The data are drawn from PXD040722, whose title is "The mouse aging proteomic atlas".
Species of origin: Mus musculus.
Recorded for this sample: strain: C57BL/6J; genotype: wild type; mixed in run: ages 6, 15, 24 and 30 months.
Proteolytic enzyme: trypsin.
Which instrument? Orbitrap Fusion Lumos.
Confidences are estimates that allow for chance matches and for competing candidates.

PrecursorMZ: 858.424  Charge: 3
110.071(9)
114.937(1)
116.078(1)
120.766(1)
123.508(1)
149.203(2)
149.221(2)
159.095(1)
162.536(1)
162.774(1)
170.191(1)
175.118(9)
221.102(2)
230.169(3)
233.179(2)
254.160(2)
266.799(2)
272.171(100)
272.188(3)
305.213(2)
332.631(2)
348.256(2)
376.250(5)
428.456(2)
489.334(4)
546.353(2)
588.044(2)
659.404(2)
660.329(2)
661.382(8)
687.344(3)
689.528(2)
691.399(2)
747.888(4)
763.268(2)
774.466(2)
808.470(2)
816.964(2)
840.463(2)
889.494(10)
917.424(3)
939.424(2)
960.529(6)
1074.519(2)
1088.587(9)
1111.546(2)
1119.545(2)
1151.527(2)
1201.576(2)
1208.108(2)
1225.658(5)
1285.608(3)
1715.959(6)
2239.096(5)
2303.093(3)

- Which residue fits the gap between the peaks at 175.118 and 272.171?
  Between the peaks lies a gap of 97.053, matching proline (P), for which the residue mass is 97.053.

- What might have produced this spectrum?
  1) (tmtpro)-ALGDIDAQHM(ox)QGVQETATDPR (confidence 0.99)

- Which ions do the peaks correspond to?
  175.118 y1; 272.171 y2; 660.329 y6; 917.424 y8; 1201.576 y11; 376.250 b1; 489.334 b2; 546.353 b3; 661.382 b4; 774.466 b5; 889.494 b6; 960.529 b7; 1088.587 b8; 254.160 y2-18; 348.256 a1; 110.071 H immonium; 305.213 cleaved tag

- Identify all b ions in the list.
  b1, b2, b3, b4, b5, b6, b7 and b8.